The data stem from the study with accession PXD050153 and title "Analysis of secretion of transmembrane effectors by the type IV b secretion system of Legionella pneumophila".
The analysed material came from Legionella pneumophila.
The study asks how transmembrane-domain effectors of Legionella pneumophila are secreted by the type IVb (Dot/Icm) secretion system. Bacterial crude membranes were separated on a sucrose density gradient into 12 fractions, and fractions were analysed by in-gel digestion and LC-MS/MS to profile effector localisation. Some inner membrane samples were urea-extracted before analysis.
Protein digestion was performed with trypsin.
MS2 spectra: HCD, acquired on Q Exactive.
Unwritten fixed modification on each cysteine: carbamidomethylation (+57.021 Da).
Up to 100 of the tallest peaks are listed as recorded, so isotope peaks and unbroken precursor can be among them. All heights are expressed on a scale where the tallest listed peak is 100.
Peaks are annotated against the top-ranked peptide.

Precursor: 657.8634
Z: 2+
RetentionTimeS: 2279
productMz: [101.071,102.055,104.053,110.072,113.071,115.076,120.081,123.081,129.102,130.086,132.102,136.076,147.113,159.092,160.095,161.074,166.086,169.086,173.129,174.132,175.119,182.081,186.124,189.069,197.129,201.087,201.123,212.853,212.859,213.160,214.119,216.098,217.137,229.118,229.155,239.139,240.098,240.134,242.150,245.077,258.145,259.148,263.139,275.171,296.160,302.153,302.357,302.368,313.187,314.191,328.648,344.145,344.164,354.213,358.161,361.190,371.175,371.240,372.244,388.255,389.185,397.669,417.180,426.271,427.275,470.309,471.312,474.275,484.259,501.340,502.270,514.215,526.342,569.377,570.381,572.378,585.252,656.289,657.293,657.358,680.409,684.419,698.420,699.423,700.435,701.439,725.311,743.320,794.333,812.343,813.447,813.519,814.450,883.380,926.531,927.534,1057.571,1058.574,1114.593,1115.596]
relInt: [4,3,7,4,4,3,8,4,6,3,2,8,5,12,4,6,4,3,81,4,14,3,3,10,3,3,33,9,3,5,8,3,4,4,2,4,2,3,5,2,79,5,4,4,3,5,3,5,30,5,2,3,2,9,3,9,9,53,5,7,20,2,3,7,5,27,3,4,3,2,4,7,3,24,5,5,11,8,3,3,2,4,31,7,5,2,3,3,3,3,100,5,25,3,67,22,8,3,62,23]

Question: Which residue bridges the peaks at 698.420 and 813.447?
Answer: Observed 115.027, residue mass 115.027, matched to aspartate (D).

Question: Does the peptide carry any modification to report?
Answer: No, there is none to report.

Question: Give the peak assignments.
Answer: [(175.12, "y1 +R"), (371.24, "y3 +PV"), (470.31, "y4 +V"), (569.38, "y5 +V"), (698.42, "y6 +E"), (813.45, "y7 +D"), (926.53, "y8 +I"), (1057.57, "y9 +M"), (1114.59, "y10 +G"), (201.12, "b2 +SL"), (258.15, "b3 +G"), (389.19, "b4 +M"), (502.27, "b5 +I"), (354.21, "y3-NH3"), (680.41, "y6-H2O"), (240.13, "b3-H2O"), (371.18, "b4-H2O"), (484.26, "b5-H2O"), (173.13, "a2"), (361.19, "a4"), (474.28, "a5"), (161.07, "int GM-CO"), (189.07, "int GM"), (197.13, "int VP"), (229.12, "int ID"), (245.08, "int DE"), (302.15, "int LGM"), (344.15, "int DEV"), (358.16, "int IDE"), (417.18, "int GMID"), (102.06, "E immonium"), (104.05, "M immonium"), (174.13, "a2 13C"), (259.15, "b3 13C"), (372.24, "y3 13C"), (471.31, "y4 13C"), (570.38, "y5 13C"), (699.42, "y6 13C"), (814.45, "y7 13C"), (927.53, "y8 13C"), (1058.57, "y9 13C"), (1115.60, "y10 13C")]

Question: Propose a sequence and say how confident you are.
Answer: SLGMIDEVVPVR (confidence 90%)

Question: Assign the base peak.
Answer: The ion y7 gives the peak at m/z 813.447; it corresponds to the last 7 residues (DEVVPVR), charge 1+.

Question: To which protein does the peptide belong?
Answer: enoyl-CoA hydratase (JBJ86_02880, A0AAN5PHH2), residues 182 to 193 (other genes whose proteins hold it: 3).